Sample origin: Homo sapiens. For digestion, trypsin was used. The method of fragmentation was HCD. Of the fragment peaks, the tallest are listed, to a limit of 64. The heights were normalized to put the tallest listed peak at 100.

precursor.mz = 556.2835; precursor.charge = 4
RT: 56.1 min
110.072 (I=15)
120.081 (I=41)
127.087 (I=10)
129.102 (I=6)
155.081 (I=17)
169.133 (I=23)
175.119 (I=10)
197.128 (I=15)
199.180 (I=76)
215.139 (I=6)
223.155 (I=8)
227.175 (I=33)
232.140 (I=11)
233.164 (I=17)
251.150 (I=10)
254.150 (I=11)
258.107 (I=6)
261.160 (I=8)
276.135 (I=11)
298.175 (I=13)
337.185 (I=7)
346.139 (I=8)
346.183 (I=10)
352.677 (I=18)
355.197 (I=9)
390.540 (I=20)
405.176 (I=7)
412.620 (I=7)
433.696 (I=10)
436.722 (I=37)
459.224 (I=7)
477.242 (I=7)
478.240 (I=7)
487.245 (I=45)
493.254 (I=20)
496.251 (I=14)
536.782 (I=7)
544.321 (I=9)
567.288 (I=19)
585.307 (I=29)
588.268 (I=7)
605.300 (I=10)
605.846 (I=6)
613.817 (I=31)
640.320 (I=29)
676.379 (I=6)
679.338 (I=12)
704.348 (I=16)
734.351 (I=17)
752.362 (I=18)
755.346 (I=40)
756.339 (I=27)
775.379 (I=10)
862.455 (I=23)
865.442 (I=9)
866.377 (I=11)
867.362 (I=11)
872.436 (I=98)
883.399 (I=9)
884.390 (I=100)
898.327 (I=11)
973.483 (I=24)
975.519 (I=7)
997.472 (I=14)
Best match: IFQESFIMGPVTPAHAGTYR (prob. 99%)
Formula: C102H152N26O28S; Calculated monoisotopic mass: 2221.0990 Da; Protein's organism: Homo sapiens; Observed mass: 2221.105 Da; Order not shown by the fragments: I1-F2, Q3-F6, G17-Y19
Peaks accounted for: 175.119 (y1) | 496.251 (y4) | 567.288 (y5) | 704.348 (y6) | 352.677 (y6²⁺) | 775.379 (y7) | 872.436 (y8) | 436.722 (y8²⁺) | 973.483 (y9) | 487.245 (y9²⁺) | 536.782 (y10²⁺) | 585.307 (y11²⁺) | 390.540 (y11³⁺) | 613.817 (y12²⁺) | 679.338 (y13²⁺) | 261.160 (b2) | 752.362 (b6) | 865.442 (b7) | 478.240 (y4-H2O) | 588.268 (b5-NH3) | 734.351 (b6-H2O) | 233.164 (a2) | 127.087 (internal GP-CO) | 155.081 (internal GP) | 169.133 (internal PV-CO) | 197.128 (internal PV) | 254.150 (internal GPV) | 258.107 (internal QE) | 276.135 (internal FQ) | 298.175 (internal PVT) | 355.197 (internal GPVT) | 405.176 (internal FQE) | 110.072 (immonium H) | 120.081 (immonium F)